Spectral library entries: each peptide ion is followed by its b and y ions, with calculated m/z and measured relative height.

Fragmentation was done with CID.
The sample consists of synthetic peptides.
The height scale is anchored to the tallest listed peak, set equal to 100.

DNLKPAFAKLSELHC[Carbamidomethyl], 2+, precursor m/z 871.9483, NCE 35
316.107 6 y2
343.161 8 b3
429.191 4 y3
429.229 4 b8²⁺
471.256 1 b4
479.245 1 y8²⁺
493.277 1 b9²⁺
558.234 2 y4
568.309 1 b5
588.298 1 y10²⁺
593.335 1 b11²⁺
636.824 5 y11²⁺
639.346 2 b6
645.266 7 y5
657.856 1 b12²⁺
700.871 16 y12²⁺
714.398 1 b13²⁺
757.413 6 y13²⁺
758.350 8 y6
782.928 53 b14²⁺
786.414 3 b7
814.435 30 y14²⁺
857.452 3 b8
886.445 5 y7
957.482 15 y8
985.547 4 b9
1098.631 4 b10
1104.551 6 y9
1175.588 3 y10
1185.663 2 b11
1272.641 100 y11
1314.705 6 b12
1400.735 2 y12
1427.789 9 b13
1513.820 1 y13
1564.848 1 b14
1627.862 1 y14

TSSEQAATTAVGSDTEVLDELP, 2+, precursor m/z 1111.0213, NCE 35
358.197 2 y3
405.162 1 b4
473.224 1 y4
533.220 2 b5
586.308 4 y5
604.257 6 b6
675.294 10 b7
685.377 2 y6
776.342 12 b8
814.419 1 y7
877.390 17 b9
915.467 9 y8
948.427 28 b10
1030.494 8 y9
1047.495 100 b11
1104.517 1 b12
1117.526 1 y10
1174.547 63 y11
1191.549 10 b13
1273.616 27 y12
1306.576 4 b14
1344.653 18 y13
1407.623 3 b15
1445.701 12 y14
1536.666 8 b16
1546.748 13 y15
1617.785 6 y16
1635.734 13 b17
1688.823 2 y17
1748.818 12 b18
1816.881 2 y18
1863.845 2 b19
1945.924 1 y19
1992.888 10 b20

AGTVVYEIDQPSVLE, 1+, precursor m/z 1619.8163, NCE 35
544.298 5 y5
591.314 3 b6
672.356 7 y6
720.356 9 b7
787.383 4 y7
833.440 19 b8
900.467 6 y8
948.467 21 b9
1029.510 5 y9
1076.526 100 b10
1173.579 6 b11
1192.573 7 y10
1260.611 6 b12
1291.642 3 y11
1359.679 56 b13
1390.710 1 y12
1472.763 52 b14
1491.758 1 y13
1548.779 1 y14